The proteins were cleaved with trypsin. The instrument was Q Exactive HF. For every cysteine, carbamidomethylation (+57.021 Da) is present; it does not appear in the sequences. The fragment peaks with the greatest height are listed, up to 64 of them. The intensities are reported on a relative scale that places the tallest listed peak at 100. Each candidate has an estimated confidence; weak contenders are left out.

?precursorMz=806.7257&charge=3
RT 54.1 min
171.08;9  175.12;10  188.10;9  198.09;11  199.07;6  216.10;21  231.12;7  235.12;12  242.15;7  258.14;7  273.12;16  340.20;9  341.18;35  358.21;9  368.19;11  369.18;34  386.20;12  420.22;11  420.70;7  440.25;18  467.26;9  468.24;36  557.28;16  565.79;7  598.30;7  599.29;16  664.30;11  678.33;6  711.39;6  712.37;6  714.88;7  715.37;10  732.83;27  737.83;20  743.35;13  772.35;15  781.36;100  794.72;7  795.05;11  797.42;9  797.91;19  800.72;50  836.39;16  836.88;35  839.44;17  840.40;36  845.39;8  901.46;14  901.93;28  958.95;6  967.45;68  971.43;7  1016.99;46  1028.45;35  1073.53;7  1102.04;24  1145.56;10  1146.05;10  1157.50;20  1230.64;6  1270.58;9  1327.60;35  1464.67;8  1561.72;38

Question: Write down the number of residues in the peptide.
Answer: 23 residues in total.

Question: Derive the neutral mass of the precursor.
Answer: The expression (m/z − 1.00728) × 3 evaluates to 2417.155 Da.

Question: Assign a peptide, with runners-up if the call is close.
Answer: QSGLVMLQPHGLEGMGPEHSSAR [secure, 98%]

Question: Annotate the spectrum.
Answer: y1 = 175.12 | y4 = 420.22 | y5 = 557.28 | y8 = 840.40 | y8^2+ = 420.70 | y9 = 971.43 | y10 = 1028.45 | y11 = 1157.50 | y12 = 1270.58 | y13 = 1327.60 | y13^2+ = 664.30 | y14 = 1464.67 | y14^2+ = 732.83 | y15 = 1561.72 | y15^2+ = 781.36 | y16^2+ = 845.39 | y17^2+ = 901.93 | y18^2+ = 967.45 | y19^2+ = 1016.99 | y20^2+ = 1073.53 | y21^2+ = 1102.04 | y22^2+ = 1145.56 | b2 = 216.10 | b3 = 273.12 | b4 = 386.20 | y15-H2O^2+ = 772.35 | y16-H2O^2+ = 836.39 | y16-NH3^2+ = 836.88 | y18-NH3^2+ = 958.95 | b2-H2O = 198.09 | b2-NH3 = 199.07 | b4-H2O = 368.19 | b4-NH3 = 369.18 | b5-H2O = 467.26 | b5-NH3 = 468.24 | b6-H2O = 598.30 | b6-NH3 = 599.29 | b7-H2O = 711.39 | b7-NH3 = 712.37 | b8-H2O = 839.44 | b11-H2O^2+ = 565.79 | b14-H2O^2+ = 715.37 | a2 = 188.10 | a4 = 358.21 | parent-H2O^3+ = 800.72 | internal VM = 231.12 | internal PH = 235.12 | internal LQ = 242.15 | internal SGL = 258.14

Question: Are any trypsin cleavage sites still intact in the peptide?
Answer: No missed cleavages.

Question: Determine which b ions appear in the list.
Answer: b2, b3 and b4.

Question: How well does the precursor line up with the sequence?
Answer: -1.1 ppm, based on a calculated m/z of 806.7266.